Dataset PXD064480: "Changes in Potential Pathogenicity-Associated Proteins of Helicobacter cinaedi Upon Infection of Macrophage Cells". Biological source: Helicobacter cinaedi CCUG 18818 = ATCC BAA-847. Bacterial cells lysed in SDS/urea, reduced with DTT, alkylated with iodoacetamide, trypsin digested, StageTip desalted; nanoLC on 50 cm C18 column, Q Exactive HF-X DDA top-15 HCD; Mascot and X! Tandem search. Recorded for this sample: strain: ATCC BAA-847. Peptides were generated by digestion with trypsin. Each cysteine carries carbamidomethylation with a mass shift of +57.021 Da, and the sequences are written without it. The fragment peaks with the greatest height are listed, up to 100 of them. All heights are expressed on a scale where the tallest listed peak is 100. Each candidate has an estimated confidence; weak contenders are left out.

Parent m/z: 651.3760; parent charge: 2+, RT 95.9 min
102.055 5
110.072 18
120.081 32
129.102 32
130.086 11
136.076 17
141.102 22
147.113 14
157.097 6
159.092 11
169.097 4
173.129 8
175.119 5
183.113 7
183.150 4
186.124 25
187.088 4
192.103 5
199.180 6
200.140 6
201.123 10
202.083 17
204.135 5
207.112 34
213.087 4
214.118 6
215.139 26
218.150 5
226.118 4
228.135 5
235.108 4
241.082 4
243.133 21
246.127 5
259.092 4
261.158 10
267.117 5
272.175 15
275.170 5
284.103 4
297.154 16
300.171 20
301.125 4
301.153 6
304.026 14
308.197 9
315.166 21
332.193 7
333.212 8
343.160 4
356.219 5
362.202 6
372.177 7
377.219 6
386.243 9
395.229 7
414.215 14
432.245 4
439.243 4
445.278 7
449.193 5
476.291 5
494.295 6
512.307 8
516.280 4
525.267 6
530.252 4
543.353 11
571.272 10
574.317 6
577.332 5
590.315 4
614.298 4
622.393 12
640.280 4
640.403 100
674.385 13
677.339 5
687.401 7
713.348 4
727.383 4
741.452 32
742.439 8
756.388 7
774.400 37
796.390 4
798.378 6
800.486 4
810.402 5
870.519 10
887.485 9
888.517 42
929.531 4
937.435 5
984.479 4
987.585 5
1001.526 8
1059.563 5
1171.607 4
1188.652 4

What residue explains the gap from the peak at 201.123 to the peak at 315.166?
The gap amounts to 114.043; the matching residue is asparagine (N) at residue mass 114.043.

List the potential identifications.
{"ISNVFTPPLSVK": "99%"}

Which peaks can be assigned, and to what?
147.113 = y1, 333.212 = y3, 543.353 = y5, 640.403 = y6, 741.452 = y7, 888.517 = y8, 987.585 = y9, 494.295 = y9^2, 1188.652 = y11, 201.123 = b2, 315.166 = b3, 129.102 = y1-H2O, 130.086 = y1-NH3, 622.393 = y6-H2O, 183.113 = b2-H2O, 297.154 = b3-H2O, 173.129 = a2, 301.153 = internal SNV, 308.197 = internal PPL, 395.229 = internal PPLS, 120.081 = F immonium

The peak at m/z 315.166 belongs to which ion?
The m/z 315.166 peak is b3, meaning the first 3 residues (ISN), charge 1+.